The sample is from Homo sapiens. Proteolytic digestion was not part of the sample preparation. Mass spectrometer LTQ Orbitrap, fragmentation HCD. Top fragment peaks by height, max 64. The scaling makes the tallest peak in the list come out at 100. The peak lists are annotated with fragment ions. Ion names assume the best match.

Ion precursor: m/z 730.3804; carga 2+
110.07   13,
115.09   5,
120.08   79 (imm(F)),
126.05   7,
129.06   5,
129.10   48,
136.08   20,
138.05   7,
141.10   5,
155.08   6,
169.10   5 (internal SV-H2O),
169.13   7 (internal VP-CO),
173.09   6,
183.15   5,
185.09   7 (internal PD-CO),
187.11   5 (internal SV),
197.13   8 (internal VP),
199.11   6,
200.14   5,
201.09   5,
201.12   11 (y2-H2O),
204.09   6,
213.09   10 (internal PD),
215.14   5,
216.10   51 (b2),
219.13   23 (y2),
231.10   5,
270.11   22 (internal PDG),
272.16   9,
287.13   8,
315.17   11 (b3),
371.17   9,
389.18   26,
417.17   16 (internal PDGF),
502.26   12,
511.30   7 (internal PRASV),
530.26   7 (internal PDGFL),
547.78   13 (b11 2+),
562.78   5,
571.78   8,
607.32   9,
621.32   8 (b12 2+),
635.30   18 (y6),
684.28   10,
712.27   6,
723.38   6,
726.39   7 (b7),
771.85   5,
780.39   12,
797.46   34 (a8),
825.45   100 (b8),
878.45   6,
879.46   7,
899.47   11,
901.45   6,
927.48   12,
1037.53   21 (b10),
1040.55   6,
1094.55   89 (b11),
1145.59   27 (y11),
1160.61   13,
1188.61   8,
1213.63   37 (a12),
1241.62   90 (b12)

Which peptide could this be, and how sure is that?
TNVPRASVPDGFLS (prob. 0.99)

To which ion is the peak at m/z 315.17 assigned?
At m/z 315.17: b3, corresponding to the first 3 residues (TNV), charge 1+.

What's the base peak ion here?
m/z 825.45 is labelled b8, which refers to the first 8 residues (TNVPRASV), charge 1+.